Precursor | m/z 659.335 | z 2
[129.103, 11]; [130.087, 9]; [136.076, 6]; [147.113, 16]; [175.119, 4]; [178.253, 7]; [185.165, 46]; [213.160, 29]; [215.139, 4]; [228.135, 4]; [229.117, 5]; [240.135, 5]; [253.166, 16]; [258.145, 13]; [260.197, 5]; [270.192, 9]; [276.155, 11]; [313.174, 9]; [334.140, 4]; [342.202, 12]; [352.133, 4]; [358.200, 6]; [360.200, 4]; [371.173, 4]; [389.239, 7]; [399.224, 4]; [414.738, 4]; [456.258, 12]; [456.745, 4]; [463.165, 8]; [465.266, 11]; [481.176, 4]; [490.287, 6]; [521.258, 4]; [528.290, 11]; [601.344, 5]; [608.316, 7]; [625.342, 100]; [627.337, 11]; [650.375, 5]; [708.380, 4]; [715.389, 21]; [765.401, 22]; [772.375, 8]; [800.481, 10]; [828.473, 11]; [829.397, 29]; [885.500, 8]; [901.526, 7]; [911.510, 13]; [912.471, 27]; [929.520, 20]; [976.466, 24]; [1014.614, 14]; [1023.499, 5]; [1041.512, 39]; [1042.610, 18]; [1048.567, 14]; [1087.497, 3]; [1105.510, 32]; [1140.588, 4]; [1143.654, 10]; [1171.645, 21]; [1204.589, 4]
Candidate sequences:
1) IVEFGM[Oxidation]PPAGQR 99%
Modified residues: oxidation on M6; Formula: C58H92N16O17S; Observed mass: 1316.655 Da; Stretches of unproven order: P8-A9, G10-Q11
Assigned peaks: y1 at 175.119 | a2 at 185.165 | b2 at 213.160 | y6++ at 313.174 | internal-EFG at 334.140 | b3 at 342.202 | internal-FGM[Oxidation] at 352.133 | y3 at 360.200 | internal-EFGM[Oxidation] at 481.176 | y5 at 528.290 | y6-NH3 at 608.316 | y6 at 625.342 | p-CH4SO++ at 627.337 | y7-CH4SO at 708.380 | y8-CH4SO at 765.401 | y7 at 772.375 | y8 at 829.397 | y9-CH4SO at 912.471 | y9 at 976.466 | y10-CH4SO at 1041.512 | y10-H2O at 1087.497 | y10 at 1105.510 | y11-CH4SO at 1140.588 | y11 at 1204.589

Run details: The sample originates from Moorella thermoacetica ATCC 39073. Sample conditions: strain: ATCC 39073. Protease used: trypsin. Instrument: Orbitrap Fusion Lumos, HCD.